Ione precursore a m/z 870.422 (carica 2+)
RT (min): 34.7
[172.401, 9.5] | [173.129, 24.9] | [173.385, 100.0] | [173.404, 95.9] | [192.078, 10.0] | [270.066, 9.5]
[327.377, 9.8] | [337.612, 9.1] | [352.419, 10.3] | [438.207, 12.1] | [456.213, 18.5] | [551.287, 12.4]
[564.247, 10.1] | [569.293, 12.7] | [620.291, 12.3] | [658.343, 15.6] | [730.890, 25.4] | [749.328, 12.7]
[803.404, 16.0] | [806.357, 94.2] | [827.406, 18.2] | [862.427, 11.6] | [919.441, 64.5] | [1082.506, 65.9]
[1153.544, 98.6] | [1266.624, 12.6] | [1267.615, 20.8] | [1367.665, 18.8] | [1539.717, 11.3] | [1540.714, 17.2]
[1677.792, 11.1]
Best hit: SLGDTIAYIGEGDDVSK (99%)
Modifications: none
Elemental formula: C74H118N18O30
Intensity explained: 57%
Taxon: Ferrimicrobium acidiphilum
Order taken from the database: S1-L2, G3-D4, G12-K17
What each peak is:
- 173.129: a2
- 456.213: b5-18
- 569.293: b6-18
- 620.291: y6
- 658.343: b7
- 749.328: y7
- 803.404: b8-18
- 806.357: y8
- 919.441: y9
- 1082.506: y10
- 1153.544: y11
- 1266.624: y12
- 1367.665: y13
- 1539.717: y15
- 1540.714: y15 isotope

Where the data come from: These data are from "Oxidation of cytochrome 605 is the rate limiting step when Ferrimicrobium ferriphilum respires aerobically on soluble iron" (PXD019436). This sample is of Ferrimicrobium acidiphilum DSM 19497 origin. Experimental condition: run type: fraction series; strain: DSM 19497; material: cells; fraction: basic reverse phase fraction 06. enzyme=trypsin. The spectra come from Orbitrap Fusion, and fragmentation was by HCD.